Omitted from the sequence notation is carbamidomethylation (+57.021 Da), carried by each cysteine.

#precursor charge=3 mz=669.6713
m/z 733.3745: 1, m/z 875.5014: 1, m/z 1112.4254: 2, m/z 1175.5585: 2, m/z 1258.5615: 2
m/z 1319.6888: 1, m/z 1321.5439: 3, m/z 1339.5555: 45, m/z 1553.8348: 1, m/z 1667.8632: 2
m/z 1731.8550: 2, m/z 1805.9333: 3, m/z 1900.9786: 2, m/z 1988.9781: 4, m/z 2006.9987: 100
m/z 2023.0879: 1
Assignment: SDHNWK[+86.0368]IAHVTLNEEK
Estimated probability: 40%
Alternative assignments: something unlisted [60%]
Neutral mass: 2005.992 Da
Assigned peaks:
- parent, 2007.00
- b14, 1731.86
- y13, 1667.86
- b9, 1175.56
- y12, 1553.83
- y6, 733.37

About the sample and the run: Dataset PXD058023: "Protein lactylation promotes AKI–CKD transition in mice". The sample originates from Mus musculus. Recorded for this sample: material: kidney. Digestion protease: trypsin. Run on timsTOF Pro. Note that fragments of known charge are reported as if singly charged.